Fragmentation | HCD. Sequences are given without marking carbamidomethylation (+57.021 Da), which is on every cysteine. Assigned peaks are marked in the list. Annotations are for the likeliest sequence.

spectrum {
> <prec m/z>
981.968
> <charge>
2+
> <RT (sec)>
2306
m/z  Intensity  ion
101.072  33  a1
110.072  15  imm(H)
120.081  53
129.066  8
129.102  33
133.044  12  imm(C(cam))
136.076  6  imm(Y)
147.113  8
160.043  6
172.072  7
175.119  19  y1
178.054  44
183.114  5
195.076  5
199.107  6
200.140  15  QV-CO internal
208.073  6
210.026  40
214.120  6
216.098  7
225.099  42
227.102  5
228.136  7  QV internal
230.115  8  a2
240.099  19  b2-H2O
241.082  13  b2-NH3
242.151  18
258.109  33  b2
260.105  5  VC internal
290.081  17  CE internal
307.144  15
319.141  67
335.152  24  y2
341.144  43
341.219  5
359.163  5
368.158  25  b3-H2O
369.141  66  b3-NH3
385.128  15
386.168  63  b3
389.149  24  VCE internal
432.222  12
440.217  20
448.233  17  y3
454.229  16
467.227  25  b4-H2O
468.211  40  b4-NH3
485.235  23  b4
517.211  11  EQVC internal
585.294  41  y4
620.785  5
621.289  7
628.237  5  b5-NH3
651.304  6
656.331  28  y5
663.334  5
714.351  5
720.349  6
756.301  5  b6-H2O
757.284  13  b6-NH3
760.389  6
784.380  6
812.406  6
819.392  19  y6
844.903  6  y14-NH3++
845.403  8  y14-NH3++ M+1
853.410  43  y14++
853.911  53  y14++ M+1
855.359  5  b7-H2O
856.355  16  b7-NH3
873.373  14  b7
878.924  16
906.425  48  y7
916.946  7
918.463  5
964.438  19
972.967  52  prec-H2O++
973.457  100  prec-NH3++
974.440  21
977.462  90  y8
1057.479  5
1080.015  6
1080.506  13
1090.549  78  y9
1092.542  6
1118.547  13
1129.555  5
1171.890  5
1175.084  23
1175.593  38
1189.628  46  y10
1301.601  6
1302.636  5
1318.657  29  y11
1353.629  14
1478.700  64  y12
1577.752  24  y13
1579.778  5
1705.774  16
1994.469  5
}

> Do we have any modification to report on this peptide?
No modifications to list.

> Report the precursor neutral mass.
Applying (m/z − 1.00728) × 2 yields 1961.921 Da.

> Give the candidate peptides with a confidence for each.
QEQVCEVIASYAHLCR
Certainty: confident, 99%

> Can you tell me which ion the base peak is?
You are looking at prec-NH3++ at m/z 973.457, which corresponds to the whole peptide after loss of ammonia.